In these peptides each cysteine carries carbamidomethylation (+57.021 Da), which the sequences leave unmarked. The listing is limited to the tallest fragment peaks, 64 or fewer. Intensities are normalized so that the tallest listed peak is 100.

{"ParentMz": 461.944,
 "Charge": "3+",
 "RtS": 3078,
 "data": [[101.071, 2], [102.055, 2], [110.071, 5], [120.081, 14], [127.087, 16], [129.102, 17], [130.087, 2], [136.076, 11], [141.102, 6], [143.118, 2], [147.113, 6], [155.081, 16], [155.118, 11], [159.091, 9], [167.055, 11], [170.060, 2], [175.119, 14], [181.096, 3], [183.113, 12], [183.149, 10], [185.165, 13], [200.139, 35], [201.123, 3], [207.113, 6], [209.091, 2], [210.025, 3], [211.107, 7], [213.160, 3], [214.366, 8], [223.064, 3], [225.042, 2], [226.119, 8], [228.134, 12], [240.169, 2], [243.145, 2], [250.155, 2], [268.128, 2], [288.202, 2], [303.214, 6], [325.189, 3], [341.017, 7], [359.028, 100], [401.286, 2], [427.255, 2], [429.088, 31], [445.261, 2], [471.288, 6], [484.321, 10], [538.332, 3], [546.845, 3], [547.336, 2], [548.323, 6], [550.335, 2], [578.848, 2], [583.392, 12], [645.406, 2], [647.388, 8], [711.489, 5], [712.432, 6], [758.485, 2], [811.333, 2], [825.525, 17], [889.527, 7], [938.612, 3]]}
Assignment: NLGPINKVM(+15.99)ILR
Conf.: secure, 99%
Chemical formula: C61H110N18O16S; Calculated monoisotopic mass: 1382.8068 Da; Protein's organism: Dreissena polymorpha; Order not fixed by the main ion series: N1-L2, P4-I5, N6-K7
Explained peaks:
mz,ion
175.119,y1 +R
288.202,y2 +L
401.286,y3 +I
548.323,y4 +M(+15.99)
647.388,y5 +V
889.527,y7 +NK
550.335,y9++ +PI
578.848,y10++ +G
228.134,b2 +NL
484.321,y4-CH4SO
583.392,y5-CH4SO
711.489,y6-CH4SO
825.525,y7-CH4SO
938.612,y8-CH4SO
546.845,y10-CH4SO++
211.107,b2-NH3
268.128,b3-NH3
200.139,a2

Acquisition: Sample from Dreissena polymorpha. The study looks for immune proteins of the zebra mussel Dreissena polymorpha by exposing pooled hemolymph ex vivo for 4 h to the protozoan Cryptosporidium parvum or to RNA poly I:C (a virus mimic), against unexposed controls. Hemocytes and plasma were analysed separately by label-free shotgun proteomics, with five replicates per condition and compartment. Proteolysis: trypsin. Acquisition instrument: Q Exactive HF.